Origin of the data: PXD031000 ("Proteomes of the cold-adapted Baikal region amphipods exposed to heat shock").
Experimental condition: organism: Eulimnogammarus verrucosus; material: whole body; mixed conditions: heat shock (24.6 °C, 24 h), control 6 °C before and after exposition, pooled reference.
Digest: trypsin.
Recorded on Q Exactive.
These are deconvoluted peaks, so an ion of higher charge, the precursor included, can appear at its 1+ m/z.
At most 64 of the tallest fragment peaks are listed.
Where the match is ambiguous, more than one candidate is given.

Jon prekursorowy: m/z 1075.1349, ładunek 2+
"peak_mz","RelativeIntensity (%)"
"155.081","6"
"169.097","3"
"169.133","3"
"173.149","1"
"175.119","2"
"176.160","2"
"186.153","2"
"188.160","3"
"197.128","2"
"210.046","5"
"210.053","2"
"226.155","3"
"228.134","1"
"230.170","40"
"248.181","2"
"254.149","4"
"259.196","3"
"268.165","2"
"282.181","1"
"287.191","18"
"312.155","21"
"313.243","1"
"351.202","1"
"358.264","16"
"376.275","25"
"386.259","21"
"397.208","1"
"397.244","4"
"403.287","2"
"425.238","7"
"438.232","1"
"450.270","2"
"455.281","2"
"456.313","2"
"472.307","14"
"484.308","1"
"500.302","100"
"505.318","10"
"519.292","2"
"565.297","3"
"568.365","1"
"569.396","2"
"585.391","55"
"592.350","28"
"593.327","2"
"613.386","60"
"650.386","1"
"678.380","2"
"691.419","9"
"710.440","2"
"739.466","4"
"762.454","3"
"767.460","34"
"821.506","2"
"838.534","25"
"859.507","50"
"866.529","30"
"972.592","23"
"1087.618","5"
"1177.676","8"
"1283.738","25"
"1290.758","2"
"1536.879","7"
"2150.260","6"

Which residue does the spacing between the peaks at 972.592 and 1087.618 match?
The gap comes to 115.026. The residue that fits is aspartate (D), residue mass 115.027.

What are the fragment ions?
* 376.275 = y(1)
* 505.318 = y(2)
* 592.350 = y(3)
* 691.419 = y(4)
* 762.454 = y(5)
* 859.507 = y(6)
* 972.592 = y(7)
* 1087.618 = y(8)
* 1283.738 = y(10)
* 1536.879 = y(13)
* 287.191 = b(1)
* 386.259 = b(2)
* 500.302 = b(3)
* 613.386 = b(4)
* 710.440 = b(5)
* 767.460 = b(6)
* 866.529 = b(7)
* 1177.676 = b(10)
* 1290.758 = b(11)
* 259.196 = a(1)
* 358.264 = a(2)
* 472.307 = a(3)
* 585.391 = a(4)
* 739.466 = a(6)
* 838.534 = a(7)
* 155.081 = int(PG)
* 169.097 = int(PA)
* 169.133 = int(VP-CO)
* 197.128 = int(VP)
* 228.134 = int(NL)
* 254.149 = int(PGV)
* 268.165 = int(LPG)
* 282.181 = int(LPA)
* 312.155 = int(PVD)
* 351.202 = int(PGVP)
* 397.208 = int(DLPA)
* 425.238 = int(PVDL)
* 450.270 = int(PGVPV)
* 565.297 = int(PGVPVD)
* 593.327 = int(PVDLPA)
* 230.170 = whole tag

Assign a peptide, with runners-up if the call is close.
(+229.16)-GVNLPGVPVDLPAVSEK(+229.16)
Assignment confidence: very high, 99%
Lower-ranked matches: none close